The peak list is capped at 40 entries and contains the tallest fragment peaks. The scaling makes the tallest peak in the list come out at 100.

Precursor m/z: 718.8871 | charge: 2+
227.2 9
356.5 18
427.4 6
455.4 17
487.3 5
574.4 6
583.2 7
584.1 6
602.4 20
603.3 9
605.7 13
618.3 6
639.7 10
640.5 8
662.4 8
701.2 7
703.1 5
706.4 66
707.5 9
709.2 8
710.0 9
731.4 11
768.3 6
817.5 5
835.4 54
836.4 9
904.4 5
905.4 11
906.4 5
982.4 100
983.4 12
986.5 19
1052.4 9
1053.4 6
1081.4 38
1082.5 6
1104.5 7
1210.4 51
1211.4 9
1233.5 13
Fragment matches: 982.4: y8, 706.4: y6, 835.4: y7, 1210.4: y10, 1081.4: y9, 602.4: b5, 455.4: b4, 605.7: y10²⁺, 1233.5: b10, 983.4: y8 isotope, 731.4: b6, 1211.4: y10 isotope, 227.2: b2, 707.5: y6 isotope, 836.4: y7 isotope, 710.0: parent-H2O²⁺, 603.3: b5 isotope, 662.4: y11²⁺, 1104.5: b9, 427.4: a4, 1082.5: y9 isotope, 574.4: a5, 817.5: y7-H2O
Leading candidate: ILEVFEPYLEGK [0.99]
Calculated monoisotopic mass: 1435.7599 Da; Precursor error: -0.2 ppm; Cleavages seen: 8 of 11; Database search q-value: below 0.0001; Observed mass: 1435.760 Da; Residues the ladder does not order: P7-L9, G11-K12

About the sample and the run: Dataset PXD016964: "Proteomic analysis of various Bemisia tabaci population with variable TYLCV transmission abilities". This one is from Bemisia tabaci. Recorded for this sample: material: whole adult insects; medium: cotton seedlings. Protease used: trypsin. The data come from LTQ Orbitrap Velos. Fragment masses are of low resolution, good to about 0.5 m/z.